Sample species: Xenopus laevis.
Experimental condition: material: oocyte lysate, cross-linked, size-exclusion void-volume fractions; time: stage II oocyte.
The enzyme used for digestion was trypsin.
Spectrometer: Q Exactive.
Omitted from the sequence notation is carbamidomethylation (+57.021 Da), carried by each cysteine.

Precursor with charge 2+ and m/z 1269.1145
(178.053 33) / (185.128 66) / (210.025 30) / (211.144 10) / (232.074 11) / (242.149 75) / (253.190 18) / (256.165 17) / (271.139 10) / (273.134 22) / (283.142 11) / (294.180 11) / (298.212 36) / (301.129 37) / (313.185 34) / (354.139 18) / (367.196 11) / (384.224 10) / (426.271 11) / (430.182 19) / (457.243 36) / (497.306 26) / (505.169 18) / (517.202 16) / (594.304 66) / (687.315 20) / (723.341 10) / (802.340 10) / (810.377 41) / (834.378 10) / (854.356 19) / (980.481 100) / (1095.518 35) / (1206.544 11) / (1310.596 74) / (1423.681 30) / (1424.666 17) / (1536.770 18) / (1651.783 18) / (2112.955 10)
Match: ALLQACTQDLLSQDGLSEHYFK
Estimated confidence: 0.99
Chemical formula: C111H173N29O37S | Monoisotopic mass: 2536.2268 Da | Mass error: -4.9 ppm | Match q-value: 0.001 | From protein: Cytoplasmic polyadenylation element-binding protein 1-B (cpeb1-b, Q52KN7) | Protein positions: 376-397 | Species: Xenopus laevis | Measured neutral mass: 2536.214 Da | Residues the ladder does not order: A1-L2, C6-Q8, S12-D14, G15-L16, F21-K22
Fragment ions:
(178.053 33) <unknown> / (185.128 66) <b2> / (210.025 30) <unknown> / (211.144 10) <unknown> / (232.074 11) <int(AC)> / (242.149 75) <int(LQ)> / (253.190 18) <unknown> / (256.165 17) <unknown> / (271.139 10) <unknown> / (273.134 22) <int(HY-28)> / (283.142 11) <unknown> / (294.180 11) <y2> / (298.212 36) <b3> / (301.129 37) <int(HY)> / (313.185 34) <int(LQA)> / (354.139 18) <int(SEH)> / (367.196 11) <unknown> / (384.224 10) <unknown> / (426.271 11) <b4> / (430.182 19) <unknown> / (457.243 36) <y3> / (497.306 26) <b5> / (505.169 18) <int(CTQD)> / (517.202 16) <int(SEHY)> / (594.304 66) <y4> / (687.315 20) <unknown> / (723.341 10) <y5> / (802.340 10) <unknown> / (810.377 41) <y6> / (834.378 10) <unknown> / (854.356 19) <unknown> / (980.481 100) <y8> / (1095.518 35) <unknown> / (1206.544 11) <y10-17> / (1310.596 74) <y11> / (1423.681 30) <y12> / (1424.666 17) <unknown> / (1536.770 18) <y13> / (1651.783 18) <y14> / (2112.955 10) <unknown>